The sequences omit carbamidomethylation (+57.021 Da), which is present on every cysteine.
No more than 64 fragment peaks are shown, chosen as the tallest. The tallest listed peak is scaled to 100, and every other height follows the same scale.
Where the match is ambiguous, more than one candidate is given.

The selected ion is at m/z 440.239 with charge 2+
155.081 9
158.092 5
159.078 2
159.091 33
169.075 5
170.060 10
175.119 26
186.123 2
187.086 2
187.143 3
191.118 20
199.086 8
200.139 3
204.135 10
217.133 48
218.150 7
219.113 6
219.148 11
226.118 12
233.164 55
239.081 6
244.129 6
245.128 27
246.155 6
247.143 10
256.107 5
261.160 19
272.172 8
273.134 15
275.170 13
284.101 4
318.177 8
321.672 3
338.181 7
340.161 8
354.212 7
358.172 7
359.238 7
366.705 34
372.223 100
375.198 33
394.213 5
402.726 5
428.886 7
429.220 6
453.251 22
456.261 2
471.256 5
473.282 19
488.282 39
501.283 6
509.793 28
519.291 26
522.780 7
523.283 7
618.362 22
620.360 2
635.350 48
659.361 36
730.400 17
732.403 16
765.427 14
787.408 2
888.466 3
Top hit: FPFIGNGK, probability 99%
Monoisotopic mass: 878.4650 Da; Bond coverage: 6 of 7; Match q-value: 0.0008; Organism: Ruegeria pomeroyi; Measured neutral mass: 878.463 Da; Stretches of unproven order: G7-K8
Assigned peaks: 186.123 is y2-H2O, 204.135 is y2, 217.133 is a2, 245.128 is b2, 318.177 is y3, 358.172 is y4-NH3, 366.705 is y7²⁺, 375.198 is y4, 471.256 is y5-NH3, 488.282 is y5, 635.350 is y6, 732.403 is y7
Likely co-fragmented peptide: IFVFPGAK [z=2] - 218.150 is y2, 261.160 is b2, 275.170 is y3, 372.223 is y4, 519.291 is y5, 618.362 is y6, 765.427 is y7

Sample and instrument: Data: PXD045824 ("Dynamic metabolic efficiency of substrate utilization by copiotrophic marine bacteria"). Organisms in this study: Alteromonas macleodii and Ruegeria pomeroyi DSS-3. Experimental condition: strain: DSS-3; material: cells; medium: acetate. The proteins underwent trypsin digestion. The measurements were made on Orbitrap Fusion.